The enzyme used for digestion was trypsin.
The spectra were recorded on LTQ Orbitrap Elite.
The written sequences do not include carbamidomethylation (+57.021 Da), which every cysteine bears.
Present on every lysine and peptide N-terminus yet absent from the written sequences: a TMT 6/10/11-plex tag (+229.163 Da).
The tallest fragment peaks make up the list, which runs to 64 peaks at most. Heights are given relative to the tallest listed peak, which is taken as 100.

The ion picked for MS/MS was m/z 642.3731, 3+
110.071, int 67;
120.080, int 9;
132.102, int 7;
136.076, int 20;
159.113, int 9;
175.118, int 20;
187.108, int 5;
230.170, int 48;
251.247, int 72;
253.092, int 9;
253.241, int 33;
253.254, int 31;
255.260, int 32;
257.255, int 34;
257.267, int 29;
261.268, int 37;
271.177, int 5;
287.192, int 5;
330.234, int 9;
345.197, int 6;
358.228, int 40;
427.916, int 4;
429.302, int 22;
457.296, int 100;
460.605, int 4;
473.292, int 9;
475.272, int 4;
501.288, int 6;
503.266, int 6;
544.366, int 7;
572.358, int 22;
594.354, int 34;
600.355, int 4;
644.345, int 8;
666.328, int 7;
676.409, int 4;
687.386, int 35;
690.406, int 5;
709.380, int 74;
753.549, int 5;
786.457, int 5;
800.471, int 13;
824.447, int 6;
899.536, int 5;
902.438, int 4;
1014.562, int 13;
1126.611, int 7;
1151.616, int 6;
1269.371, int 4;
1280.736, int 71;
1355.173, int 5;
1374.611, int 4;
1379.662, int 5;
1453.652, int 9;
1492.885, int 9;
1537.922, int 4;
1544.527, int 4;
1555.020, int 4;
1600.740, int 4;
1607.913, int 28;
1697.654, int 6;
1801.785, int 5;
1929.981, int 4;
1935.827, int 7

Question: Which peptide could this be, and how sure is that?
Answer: {"GAVHDVKDVLDSVL": "99%"}

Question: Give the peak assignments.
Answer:
457.296: b3
709.380: b5
1280.736: b8
110.071: immonium H
230.170: whole tag
358.228: b2
687.386: internal DVKD
594.354: b4
1607.913: b11
572.358: internal DVK
429.302: a3
1492.885: b10
159.113: internal SV-CO
253.092: internal HD
330.234: a2
473.292: internal KD
132.102: y1
187.108: internal SV
287.192: b1
690.406: b9 2+
600.355: y9-NH3 2+

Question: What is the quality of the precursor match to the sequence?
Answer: Since the calculated m/z is 642.3751, the error works out to -3.1 ppm.